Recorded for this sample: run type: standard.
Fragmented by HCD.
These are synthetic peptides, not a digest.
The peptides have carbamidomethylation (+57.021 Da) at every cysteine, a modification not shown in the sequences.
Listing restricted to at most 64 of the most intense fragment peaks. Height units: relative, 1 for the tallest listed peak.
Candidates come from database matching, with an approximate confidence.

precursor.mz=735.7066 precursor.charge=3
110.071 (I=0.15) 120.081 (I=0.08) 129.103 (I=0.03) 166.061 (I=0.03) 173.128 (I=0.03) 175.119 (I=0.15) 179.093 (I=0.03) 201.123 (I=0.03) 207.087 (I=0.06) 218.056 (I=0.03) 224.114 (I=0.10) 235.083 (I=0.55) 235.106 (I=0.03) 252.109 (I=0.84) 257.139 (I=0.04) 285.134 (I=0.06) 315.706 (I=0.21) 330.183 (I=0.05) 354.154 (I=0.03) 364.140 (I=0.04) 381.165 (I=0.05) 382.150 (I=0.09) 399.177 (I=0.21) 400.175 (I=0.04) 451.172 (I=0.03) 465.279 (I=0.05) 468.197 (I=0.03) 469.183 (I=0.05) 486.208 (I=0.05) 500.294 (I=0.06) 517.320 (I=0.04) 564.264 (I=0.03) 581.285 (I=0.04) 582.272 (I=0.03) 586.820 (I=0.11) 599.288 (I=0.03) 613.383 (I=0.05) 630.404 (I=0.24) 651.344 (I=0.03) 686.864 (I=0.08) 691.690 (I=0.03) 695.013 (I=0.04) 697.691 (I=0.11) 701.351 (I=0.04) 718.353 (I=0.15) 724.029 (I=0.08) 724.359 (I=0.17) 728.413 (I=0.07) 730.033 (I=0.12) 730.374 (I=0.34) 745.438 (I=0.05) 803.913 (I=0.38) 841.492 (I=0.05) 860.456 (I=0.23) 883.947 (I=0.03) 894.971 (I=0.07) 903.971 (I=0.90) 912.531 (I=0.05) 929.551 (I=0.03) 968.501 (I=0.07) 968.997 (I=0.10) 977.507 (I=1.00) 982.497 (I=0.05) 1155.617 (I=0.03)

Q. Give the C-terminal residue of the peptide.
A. Arginine, i.e. R.

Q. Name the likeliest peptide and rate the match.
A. NHFSLFSAENEALDISVRR
Match probability: 0.99

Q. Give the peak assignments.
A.
  110.071 H immonium
  120.081 F immonium
  173.128 internal-SL-CO
  175.119 y1
  201.123 internal-SL
  224.114 a2
  235.083 b2-NH3
  235.106 internal-FS
  252.109 b2
  257.139 internal-HF-CO
  285.134 internal-HF
  315.706 y5++
  381.165 b3-H2O
  382.150 b3-NH3
  399.177 b3
  465.279 y8++
  468.197 b4-H2O
  469.183 b4-NH3
  486.208 b4
  500.294 y4-NH3
  517.320 y4
  581.285 b5-H2O
  582.272 b5-NH3
  586.820 y10++
  599.288 b5
  613.383 y5-NH3
  630.404 y5
  651.344 y11++
  686.864 y12++
  697.691 y18+++
  730.033 parent-NH3+++
  730.374 y13++
  745.438 y6
  803.913 y14++
  841.492 y7-NH3
  860.456 y15++
  894.971 y16-H2O++
  903.971 y16++
  912.531 y8-NH3
  929.551 y8
  968.501 y17-H2O++
  968.997 y17-NH3++
  977.507 y17++
  1155.617 y10-NH3